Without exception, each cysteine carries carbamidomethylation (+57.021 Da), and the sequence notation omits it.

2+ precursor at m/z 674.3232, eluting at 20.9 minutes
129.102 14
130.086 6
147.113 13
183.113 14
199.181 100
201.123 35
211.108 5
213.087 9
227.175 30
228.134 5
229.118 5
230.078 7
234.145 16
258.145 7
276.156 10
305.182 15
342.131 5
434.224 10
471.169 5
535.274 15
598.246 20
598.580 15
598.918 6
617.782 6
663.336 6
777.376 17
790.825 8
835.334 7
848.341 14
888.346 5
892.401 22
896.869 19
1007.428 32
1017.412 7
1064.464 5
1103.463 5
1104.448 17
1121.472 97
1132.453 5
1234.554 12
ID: LLNDDNQTEASK
Reliability: very strong
Precursor error: +0.3 ppm
Explained intensity: 68%
Bond coverage: 11 of 11
Taxon: Aspergillus oryzae
Identified fragments: y1 147.113, y2 234.145, y3 305.182, y4 434.224, y5 535.274, y6 663.336, y7 777.376, y8 892.401, y9 1007.428, y10 1121.472, y11 1234.554, y11²⁺ 617.782, b2 227.175, y1-H2O 129.102, y1-NH3 130.086, y10-H2O 1103.463, y10-NH3 1104.448, a2 199.181, internal LN 228.134, internal ND 230.078

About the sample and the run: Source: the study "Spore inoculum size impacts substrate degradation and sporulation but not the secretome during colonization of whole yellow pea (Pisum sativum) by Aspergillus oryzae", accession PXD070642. Species in the dataset: Lathyrus oleraceus and Aspergillus oryzae RIB40. Recorded for this sample: material: aqueous extract of colonized pea; time: 7 days; medium: whole yellow pea (solid-state fermentation). The digestion used trypsin. The peptides were measured on Orbitrap Exploris 480.